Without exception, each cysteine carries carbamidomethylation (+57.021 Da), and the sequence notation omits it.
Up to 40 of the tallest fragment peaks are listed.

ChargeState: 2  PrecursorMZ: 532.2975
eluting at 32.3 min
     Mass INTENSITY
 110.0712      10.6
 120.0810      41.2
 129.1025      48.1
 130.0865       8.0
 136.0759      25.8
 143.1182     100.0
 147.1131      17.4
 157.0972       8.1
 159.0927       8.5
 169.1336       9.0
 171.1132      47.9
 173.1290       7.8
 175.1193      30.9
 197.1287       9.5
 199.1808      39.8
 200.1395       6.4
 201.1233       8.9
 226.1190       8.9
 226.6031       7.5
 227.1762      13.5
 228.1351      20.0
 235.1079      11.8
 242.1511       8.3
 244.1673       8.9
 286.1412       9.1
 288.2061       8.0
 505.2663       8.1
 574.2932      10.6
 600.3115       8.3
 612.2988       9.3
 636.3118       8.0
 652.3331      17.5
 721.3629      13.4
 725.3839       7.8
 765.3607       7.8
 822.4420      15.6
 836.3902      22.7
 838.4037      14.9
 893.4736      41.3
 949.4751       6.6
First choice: AVAGLFSAEAK
ID confidence: very strong, 99%
Formula: C48H78N12O15; Explained intensity: 56%; Measured neutral mass: 1062.580 Da; Order not fixed by the main ion series: A1-V2, G4-L5, S7-A10
Fragment matches: 143.1182: a2, 129.1025: y1-H2O, 171.1132: b2, 893.4736: y9, 120.0810: immonium F, 228.1351: internal-VAG, 652.3331: y6, 147.1131: y1, 822.4420: y8, 235.1079: internal-FS, 201.1233: y2-NH3, 242.1511: b3, 505.2663: y5, 130.0865: y1-NH3, 200.1395: y2-H2O
Probably co-isolated: LLAEFENAR/2 at m/z 531.78, with 175.1193: y1, 227.1762: b2, 636.3118: y5, 765.3607: y6, 836.3902: y7, 949.4751: y8

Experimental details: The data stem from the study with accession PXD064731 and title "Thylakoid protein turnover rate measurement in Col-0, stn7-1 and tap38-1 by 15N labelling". The sample analysed here came from Arabidopsis thaliana. Sample conditions: strain: Col-0; genotype: wild type; treatment: 15N metabolic labelling. The digestion used trypsin. Measured on Orbitrap Exploris 240 (HCD).